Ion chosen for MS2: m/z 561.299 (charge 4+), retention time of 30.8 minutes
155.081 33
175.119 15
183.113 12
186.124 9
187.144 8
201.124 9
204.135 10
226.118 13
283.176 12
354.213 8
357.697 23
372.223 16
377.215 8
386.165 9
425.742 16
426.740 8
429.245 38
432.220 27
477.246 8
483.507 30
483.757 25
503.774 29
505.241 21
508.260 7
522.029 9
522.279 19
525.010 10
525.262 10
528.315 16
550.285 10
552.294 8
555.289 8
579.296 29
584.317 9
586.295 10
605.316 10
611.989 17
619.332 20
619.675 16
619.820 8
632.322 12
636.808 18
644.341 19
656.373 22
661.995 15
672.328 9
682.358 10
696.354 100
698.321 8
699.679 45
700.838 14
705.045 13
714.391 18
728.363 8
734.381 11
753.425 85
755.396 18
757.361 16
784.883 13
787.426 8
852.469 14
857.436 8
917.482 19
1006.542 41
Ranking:
- GAAGEPGKAGERGVPGPPGAVGPAGK isolated at M+1 (90%)
Molecular formula: C96H157N31O31
Calculated mass: 2240.1662 Da
Matched intensity: 36%
Bonds covered: 10 of 25
Organism: Homo sapiens
Observed mass: 2241.167 Da (M+1 peak)
Stretches of unproven order: G1-A2, A3-E5, P6-K8, A9-G16, G19-A20, P23-A24, G25-K26
Marked peaks:
155.081 33 ?
175.119 15 ?
183.113 12 ?
186.124 9 y2-18
187.144 8 ?
201.124 9 ?
204.135 10 y2
226.118 13 internal-PGA
283.176 12 internal-PGK
354.213 8 y4-18
357.697 23 ?
372.223 16 y4
377.215 8 y9^2
386.165 9 b5
425.742 16 y10^2
426.740 8 ?
429.245 38 y5
432.220 27 ?
477.246 8 internal-PGPPGA
483.507 30 ?
483.757 25 ?
503.774 29 ?
505.241 21 ?
508.260 7 ?
522.029 9 ?
522.279 19 ?
525.010 10 ?
525.262 10 ?
528.315 16 y6
550.285 10 ?
552.294 8 ?
555.289 8 ?
579.296 29 ?
584.317 9 ?
586.295 10 ?
605.316 10 ?
611.989 17 ?
619.332 20 ?
619.675 16 ?
619.820 8 ?
632.322 12 ?
636.808 18 ?
644.341 19 ?
656.373 22 y8
661.995 15 ?
672.328 9 ?
682.358 10 ?
696.354 100 b16^2
698.321 8 ?
699.679 45 ?
700.838 14 ?
705.045 13 y24^3
714.391 18 y16-18^2
728.363 8 ?
734.381 11 ?
753.425 85 y9
755.396 18 ?
757.361 16 ?
784.883 13 ?
787.426 8 y18^2
852.469 14 ?
857.436 8 b20^2
917.482 19 ?
1006.542 41 ?

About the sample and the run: The specimen is from Homo sapiens. Punch biopsies homogenised in liquid nitrogen, SDC lysis with TCEP/chloroacetamide, trypsin digestion, SDB-RPS StageTip cleanup; nano-LC on C18 column (55 min gradient), Q Exactive Plus DDA with HCD, label-free MaxQuant quantification. The proteins were cleaved with trypsin. MS2 fragmentation method: HCD.